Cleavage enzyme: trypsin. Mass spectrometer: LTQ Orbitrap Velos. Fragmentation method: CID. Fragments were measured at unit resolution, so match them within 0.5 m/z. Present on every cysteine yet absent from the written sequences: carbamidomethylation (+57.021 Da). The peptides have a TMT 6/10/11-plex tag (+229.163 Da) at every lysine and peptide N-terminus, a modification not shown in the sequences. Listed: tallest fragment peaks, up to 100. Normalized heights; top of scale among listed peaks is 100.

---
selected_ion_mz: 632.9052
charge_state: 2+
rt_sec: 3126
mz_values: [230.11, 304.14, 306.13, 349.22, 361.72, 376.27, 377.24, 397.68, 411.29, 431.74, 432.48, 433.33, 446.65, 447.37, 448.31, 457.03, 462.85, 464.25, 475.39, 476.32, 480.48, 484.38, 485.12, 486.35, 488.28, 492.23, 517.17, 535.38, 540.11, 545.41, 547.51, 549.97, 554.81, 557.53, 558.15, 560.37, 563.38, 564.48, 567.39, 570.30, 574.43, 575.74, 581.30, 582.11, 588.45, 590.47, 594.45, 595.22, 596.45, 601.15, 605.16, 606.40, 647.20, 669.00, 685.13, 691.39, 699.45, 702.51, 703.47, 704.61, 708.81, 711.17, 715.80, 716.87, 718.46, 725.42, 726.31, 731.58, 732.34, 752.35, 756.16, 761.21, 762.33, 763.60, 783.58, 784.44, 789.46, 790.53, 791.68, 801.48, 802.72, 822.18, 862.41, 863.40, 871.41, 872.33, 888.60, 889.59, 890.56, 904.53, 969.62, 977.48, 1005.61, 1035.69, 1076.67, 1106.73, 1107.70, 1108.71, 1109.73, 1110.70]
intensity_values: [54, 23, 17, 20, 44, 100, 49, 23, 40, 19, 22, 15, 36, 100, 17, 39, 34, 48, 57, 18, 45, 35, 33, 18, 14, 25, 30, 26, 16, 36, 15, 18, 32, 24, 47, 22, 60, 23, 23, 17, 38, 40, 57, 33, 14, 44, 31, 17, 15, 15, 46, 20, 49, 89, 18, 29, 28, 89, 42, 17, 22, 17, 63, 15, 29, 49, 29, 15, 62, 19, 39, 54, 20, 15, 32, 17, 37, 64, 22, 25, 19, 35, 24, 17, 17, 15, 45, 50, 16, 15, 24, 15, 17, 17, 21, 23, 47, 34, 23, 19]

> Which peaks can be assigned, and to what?
349.22 = a1; 376.27 = y1; 464.25 = b2; 475.39 = y2; 476.32 = y2+i; 535.38 = a3; 545.41 = b3-H2O; 563.38 = b3; 564.48 = b3+i; 574.43 = y3; 691.39 = b5; 702.51 = y5; 703.47 = y5+i; 790.53 = b6; 791.68 = b6+i; 801.48 = y6; 888.60 = y7; 889.59 = b7; 890.56 = b7+i

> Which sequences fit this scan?
FSVAGVVK, probability 0.98

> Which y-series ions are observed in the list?
y1, y2, y3, y5, y6 and y7.

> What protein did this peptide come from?
GOLD domain-containing protein (PCAL00307_LOCUS21382, A0A7S4A743), residues 51 to 58.